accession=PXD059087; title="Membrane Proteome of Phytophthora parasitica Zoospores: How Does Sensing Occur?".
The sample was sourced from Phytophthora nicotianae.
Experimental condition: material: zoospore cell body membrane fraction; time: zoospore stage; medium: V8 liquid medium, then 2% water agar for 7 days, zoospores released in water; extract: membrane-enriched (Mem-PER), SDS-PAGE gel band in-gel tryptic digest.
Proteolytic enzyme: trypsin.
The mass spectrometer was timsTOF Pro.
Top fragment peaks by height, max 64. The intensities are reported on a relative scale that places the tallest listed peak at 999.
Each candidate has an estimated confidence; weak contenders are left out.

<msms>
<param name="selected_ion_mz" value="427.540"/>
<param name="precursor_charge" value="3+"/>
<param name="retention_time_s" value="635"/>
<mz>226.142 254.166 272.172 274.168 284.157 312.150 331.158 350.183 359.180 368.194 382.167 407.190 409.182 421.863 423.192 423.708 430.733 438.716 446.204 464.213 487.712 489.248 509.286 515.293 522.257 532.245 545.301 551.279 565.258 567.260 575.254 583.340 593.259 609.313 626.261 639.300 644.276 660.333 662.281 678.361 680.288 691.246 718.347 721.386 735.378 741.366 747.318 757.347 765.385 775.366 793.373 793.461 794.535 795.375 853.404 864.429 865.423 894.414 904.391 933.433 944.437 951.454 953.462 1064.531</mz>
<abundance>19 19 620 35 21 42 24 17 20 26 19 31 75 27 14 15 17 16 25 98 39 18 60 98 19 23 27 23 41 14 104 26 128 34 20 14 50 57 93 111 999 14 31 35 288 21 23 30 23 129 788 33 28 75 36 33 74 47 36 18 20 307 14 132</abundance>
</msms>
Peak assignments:
272.172 → y2+ +PR
515.293 → y4+ +KD
678.361 → y5+ +Y
735.378 → y6+ +G
368.194 → y6++
864.429 → y7+ +E
951.454 → y8+ +S
1064.531 → y9+ +L
894.414 → b8+
718.347 → y6-NH3+
423.708 → y7-H2O++
933.433 → y8-H2O+
438.716 → b8-H2O++
421.863 → prec-NH3+++
407.190 → internal YKD
464.213 → internal GYKD
Best hit: DTLSEGYKDPR 0.99
Molecular formula: C54H85N15O21 | Intensity explained: 35% | Backbone bonds with an ion: 8 of 10 | Neutral mass: 1279.598 Da